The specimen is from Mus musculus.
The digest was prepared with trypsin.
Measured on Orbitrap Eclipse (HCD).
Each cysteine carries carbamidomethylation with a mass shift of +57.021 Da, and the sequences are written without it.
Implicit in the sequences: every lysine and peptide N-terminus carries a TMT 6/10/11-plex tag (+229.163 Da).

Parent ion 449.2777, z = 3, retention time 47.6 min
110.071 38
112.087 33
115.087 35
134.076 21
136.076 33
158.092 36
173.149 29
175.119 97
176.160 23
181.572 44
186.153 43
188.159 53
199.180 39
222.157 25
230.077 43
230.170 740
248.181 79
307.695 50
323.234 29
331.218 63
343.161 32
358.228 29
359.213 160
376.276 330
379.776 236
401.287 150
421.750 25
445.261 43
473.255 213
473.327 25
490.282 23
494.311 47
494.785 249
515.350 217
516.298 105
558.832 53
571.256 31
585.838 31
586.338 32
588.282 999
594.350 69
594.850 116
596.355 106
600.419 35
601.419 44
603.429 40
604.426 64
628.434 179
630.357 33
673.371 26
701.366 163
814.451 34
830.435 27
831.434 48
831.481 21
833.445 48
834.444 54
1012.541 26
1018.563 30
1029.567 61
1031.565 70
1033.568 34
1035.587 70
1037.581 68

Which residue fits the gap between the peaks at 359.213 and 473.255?
Measured gap 114.042 versus residue mass 114.043: a match to asparagine (N).

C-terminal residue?
Lysine, K.

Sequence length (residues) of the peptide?
Length: 7 residues.

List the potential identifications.
1) ENDLLRK	99%

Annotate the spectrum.
588.282: b(3); 230.170: whole tag; 376.276: y(1); 379.776: y(4)^2+; 515.350: y(2)-NH3; 473.255: b(2); 628.434: y(3)-NH3; 701.366: b(4); 359.213: b(1); 331.218: a(1); 494.311: y(6)^2+; 230.077: int ND; 445.261: a(2); 814.451: b(5); 112.087: R-NH3 immonium; 343.161: int NDL; 571.256: b(3)-NH3; 323.234: y(3)^2+; 673.371: a(4)

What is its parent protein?
ERC protein 2 (Erc2, Q6PH08), residues 160 to 166; it is shared, with other genes numbering 1.

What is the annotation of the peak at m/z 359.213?
Ion b(1) is the peak at m/z 359.213: the first residue (E), charge 1+.